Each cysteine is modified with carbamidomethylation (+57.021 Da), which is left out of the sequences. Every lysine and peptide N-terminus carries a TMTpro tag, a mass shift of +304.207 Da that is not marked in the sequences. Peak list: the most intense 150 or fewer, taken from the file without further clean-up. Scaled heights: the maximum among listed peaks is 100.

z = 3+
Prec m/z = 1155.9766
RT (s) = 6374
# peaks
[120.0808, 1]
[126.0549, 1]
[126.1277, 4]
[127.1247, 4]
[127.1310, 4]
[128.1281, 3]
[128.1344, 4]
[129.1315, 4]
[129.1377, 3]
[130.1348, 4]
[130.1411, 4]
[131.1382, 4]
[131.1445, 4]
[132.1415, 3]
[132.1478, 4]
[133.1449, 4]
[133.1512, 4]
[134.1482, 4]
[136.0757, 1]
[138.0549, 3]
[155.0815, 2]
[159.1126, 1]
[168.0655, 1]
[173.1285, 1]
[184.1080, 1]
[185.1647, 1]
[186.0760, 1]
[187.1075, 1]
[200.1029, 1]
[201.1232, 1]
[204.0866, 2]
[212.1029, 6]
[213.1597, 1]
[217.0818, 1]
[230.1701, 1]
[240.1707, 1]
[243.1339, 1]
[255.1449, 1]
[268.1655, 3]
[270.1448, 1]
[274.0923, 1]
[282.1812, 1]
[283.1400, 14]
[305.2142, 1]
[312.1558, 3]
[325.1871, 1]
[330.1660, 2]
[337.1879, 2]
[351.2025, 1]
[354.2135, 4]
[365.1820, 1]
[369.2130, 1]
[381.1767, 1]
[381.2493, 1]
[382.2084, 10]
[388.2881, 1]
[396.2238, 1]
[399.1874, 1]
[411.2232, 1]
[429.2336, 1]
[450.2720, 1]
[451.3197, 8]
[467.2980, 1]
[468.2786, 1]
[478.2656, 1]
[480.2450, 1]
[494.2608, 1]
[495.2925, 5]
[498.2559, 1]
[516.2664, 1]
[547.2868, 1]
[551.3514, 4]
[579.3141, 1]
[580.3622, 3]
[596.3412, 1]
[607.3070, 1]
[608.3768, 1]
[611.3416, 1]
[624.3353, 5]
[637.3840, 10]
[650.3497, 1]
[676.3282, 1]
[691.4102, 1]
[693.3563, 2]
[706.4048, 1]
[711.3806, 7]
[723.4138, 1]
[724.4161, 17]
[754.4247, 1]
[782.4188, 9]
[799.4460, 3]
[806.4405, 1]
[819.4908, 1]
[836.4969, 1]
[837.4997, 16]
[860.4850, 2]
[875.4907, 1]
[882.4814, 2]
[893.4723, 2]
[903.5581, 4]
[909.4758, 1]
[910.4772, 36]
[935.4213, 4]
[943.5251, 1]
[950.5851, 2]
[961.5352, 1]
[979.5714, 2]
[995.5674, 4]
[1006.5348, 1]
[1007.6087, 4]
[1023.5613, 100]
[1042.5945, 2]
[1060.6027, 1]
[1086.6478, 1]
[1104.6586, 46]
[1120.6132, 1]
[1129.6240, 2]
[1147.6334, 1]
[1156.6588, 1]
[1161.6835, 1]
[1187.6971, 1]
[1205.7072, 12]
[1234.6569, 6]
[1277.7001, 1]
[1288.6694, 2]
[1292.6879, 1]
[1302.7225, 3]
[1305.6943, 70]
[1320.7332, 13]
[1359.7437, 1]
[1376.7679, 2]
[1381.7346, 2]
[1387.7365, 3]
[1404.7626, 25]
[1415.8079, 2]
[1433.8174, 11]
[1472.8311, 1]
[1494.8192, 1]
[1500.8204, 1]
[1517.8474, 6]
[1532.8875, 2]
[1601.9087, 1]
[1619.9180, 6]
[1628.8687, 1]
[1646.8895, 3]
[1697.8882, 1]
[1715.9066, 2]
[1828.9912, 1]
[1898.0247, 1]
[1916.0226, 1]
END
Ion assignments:
| m/z | ion |
|---|---|
| 451.3197 | y1 |
| 580.3622 | y2 |
| 637.3840 | y3 |
| 724.4161 | y4 |
| 837.4997 | y5 |
| 950.5851 | y6 |
| 1007.6087 | y7 |
| 1104.6586 | y8 |
| 1205.7072 | y9 |
| 1320.7332 | y10 |
| 1433.8174 | y11 |
| 1532.8875 | y12 |
| 1619.9180 | y13 |
| 551.3514 | b2 |
| 711.3806 | b3 |
| 782.4188 | b4 |
| 910.4772 | b5 |
| 1023.5613 | b6 |
| 1120.6132 | b7 |
| 1234.6569 | b8 |
| 1305.6943 | b9 |
| 1404.7626 | b10 |
| 1517.8474 | b11 |
| 1646.8895 | b12 |
| 706.4048 | y4-H2O |
| 819.4908 | y5-H2O |
| 1086.6478 | y8-H2O |
| 1187.6971 | y9-H2O |
| 1302.7225 | y10-H2O |
| 1415.8079 | y11-H2O |
| 1601.9087 | y13-H2O |
| 1006.5348 | b6-NH3 |
| 1288.6694 | b9-NH3 |
| 1387.7365 | b10-NH3 |
| 1500.8204 | b11-NH3 |
| 1628.8687 | b12-H2O |
| 1715.9066 | b13-H2O |
| 1828.9912 | b14-H2O |
| 1916.0226 | b15-H2O |
| 754.4247 | a4 |
| 882.4814 | a5 |
| 995.5674 | a6 |
| 1277.7001 | a9 |
| 1376.7679 | a10 |
| 155.0815 | internal-PG |
| 159.1126 | internal-SV-CO |
| 173.1285 | internal-SI-CO |
| 184.1080 | internal-PN-CO |
| 185.1647 | internal-VL-CO |
| 187.1075 | internal-SV |
| 200.1029 | internal-AQ |
| 201.1232 | internal-SI |
| 212.1029 | internal-PN |
| 213.1597 | internal-VL |
| 217.0818 | internal-ES |
| 243.1339 | internal-LE |
| 268.1655 | internal-PGI |
| 283.1400 | internal-PNA |
| 312.1558 | internal-LES-H2O |
| 325.1871 | internal-LPN |
| 330.1660 | internal-LES |
| 369.2130 | internal-TPGI |
| 381.2493 | internal-PGIL |
| 382.2084 | internal-PNAV |
| 396.2238 | internal-LPNA |
| 429.2336 | internal-VLES |
| 468.2786 | internal-PGILS |
| 495.2925 | internal-PNAVL |
| 624.3353 | internal-PNAVLE |
| 120.0808 | Imm-F |
| 305.2142 | whole tag |
| 126.1277 | reporter |
| 127.1247 | reporter |
| 127.1310 | reporter |
| 128.1281 | reporter |
| 128.1344 | reporter |
| 129.1315 | reporter |
| 129.1377 | reporter |
| 130.1348 | reporter |
| 130.1411 | reporter |
| 131.1382 | reporter |
| 131.1445 | reporter |
| 132.1415 | reporter |
| 132.1478 | reporter |
| 133.1449 | reporter |
| 133.1512 | reporter |
| 134.1482 | reporter |
Candidates:
1) FVCAQLPNAVLESISVIDTPGILSGEK: 0.99
Mods: only the fixed ones; Molecular formula: C143[13C]14H259N33[15N]4O47S; Calculated mass: 3464.9086 Da; Matched intensity: 88%; Cleavages seen: 24 of 26; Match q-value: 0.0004; Taxon: Rattus norvegicus; Residues the ladder does not order: F1-V2, S13-I14

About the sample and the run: Sample source (organism): Rattus norvegicus. Enzymatic digestion was performed using trypsin. The mass spectrometer was Q Exactive HF.